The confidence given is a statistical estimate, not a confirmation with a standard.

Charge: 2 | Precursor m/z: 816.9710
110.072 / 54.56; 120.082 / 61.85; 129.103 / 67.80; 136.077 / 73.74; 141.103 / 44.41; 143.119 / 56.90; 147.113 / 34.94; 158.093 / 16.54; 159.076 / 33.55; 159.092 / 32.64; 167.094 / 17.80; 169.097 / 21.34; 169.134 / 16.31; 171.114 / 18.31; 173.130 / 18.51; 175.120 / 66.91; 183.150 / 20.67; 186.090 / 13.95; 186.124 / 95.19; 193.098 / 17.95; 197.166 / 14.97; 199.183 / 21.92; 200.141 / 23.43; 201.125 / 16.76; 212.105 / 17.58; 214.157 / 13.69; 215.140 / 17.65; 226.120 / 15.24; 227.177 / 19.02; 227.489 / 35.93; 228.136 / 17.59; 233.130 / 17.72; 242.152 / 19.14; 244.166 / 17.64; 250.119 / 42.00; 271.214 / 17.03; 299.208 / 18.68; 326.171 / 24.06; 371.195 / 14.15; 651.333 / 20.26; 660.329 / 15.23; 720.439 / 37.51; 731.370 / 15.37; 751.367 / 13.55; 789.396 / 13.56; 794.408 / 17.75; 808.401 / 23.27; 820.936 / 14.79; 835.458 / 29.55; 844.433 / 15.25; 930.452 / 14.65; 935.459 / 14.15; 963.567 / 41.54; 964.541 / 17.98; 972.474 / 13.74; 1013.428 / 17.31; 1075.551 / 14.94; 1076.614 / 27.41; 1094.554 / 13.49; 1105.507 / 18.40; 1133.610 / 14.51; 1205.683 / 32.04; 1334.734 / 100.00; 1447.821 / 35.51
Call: [+57.0215]-KIEEIKDFLLTAR
Match probability: 55%
Other candidates: K[+57.0215]IEEIKDFLLTAR (35%)
The fragments leave the site open.
Peaks accounted for for the leading candidate: y1 (175.120) | y6 (720.439) | y7 (835.458) | y8 (963.567) | y10 (1205.683) | y11 (1334.734) | y12 (1447.821) | b1 (186.124) | b2 (299.208) | y1-NH3 (158.093) | a2 (271.214) | imm(F) (120.082)

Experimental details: The sample was prepared from Homo sapiens. Digestion: trypsin. Note that the data were acquired on Q Exactive HF with HCD fragmentation.